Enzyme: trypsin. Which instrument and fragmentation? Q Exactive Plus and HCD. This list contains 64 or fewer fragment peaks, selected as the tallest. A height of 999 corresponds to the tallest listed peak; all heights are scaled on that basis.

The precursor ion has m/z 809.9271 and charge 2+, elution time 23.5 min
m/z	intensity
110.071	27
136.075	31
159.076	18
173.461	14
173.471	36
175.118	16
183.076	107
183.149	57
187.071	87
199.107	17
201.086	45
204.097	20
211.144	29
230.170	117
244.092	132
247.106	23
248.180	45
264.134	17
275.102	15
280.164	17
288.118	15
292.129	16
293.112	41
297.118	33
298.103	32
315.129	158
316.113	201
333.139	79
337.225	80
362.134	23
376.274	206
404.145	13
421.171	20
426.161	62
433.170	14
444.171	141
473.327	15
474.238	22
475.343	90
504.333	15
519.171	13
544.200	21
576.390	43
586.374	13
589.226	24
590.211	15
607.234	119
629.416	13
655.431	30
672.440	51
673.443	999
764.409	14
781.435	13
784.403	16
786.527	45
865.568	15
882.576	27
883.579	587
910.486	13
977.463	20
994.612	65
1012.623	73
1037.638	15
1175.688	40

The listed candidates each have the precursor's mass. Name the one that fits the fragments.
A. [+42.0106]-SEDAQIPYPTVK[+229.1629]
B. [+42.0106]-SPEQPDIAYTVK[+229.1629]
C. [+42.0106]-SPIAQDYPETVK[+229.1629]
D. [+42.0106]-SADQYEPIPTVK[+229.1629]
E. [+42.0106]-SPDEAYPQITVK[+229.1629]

Best fit: D

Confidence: 0.99
Marked peaks:
y4	673.443
y6	883.579
y1	376.274
b3	316.113
int ADQ	315.129
b4	444.171
int DQ	244.092
b5	607.234
whole tag	230.170
b2-H2O	183.076
y2	475.343
int AD	187.071
y7	1012.623
y7-H2O	994.612
b4-H2O	426.161
int PI-CO	183.149
y5	786.527
b2	201.086
y3	576.390
int YE	293.112
y8	1175.688
b3-H2O	298.103
imm. Y	136.075
y4-H2O	655.431
int PI	211.144
b5-H2O	589.226
int QYE	421.171
int AD-CO	159.076
int PT	199.107
int QY-CO	264.134
int QY	292.129
a3	288.118
b5-NH3	590.211
int YE-H2O	275.102
y6-H2O	865.568